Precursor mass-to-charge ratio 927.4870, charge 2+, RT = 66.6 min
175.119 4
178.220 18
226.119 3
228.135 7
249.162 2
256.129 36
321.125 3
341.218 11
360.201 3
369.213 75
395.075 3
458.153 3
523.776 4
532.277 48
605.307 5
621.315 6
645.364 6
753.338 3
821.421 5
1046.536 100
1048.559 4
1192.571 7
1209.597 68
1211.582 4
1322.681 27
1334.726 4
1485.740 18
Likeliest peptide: [Formyl]-NLLYIYPQSLNFANR
ID confidence: very likely
Modifications: formylation on the N-terminus
Formula: C86H128N22O24
Cleavages seen: 9 of 14
Protein match: Dedicator of cytokinesis protein 7 (DOCK7, Q96N67)
Location: 562-576
Taxon: Homo sapiens
Neutral mass: 1852.959 Da
Residues the ladder does not order: N1-L2, P7-Q8, S9-L10, N11-F12, A13-N14
Peaks accounted for: 175.119 y1; 226.119 PQ internal; 228.135 a2; 256.129 b2; 341.218 a3; 360.201 y3; 369.213 b3; 523.776 y9++; 532.277 b4; 605.307 y10++; 621.315 y5; 645.364 b5; 821.421 y7; 1046.536 y9; 1192.571 y10-NH3; 1209.597 y10; 1322.681 y11; 1485.740 y12

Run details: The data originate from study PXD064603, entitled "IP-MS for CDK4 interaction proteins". Sample organism: Homo sapiens. Protein cleavage by trypsin. Instrument used: Orbitrap Fusion Lumos. Fragmentation used: HCD.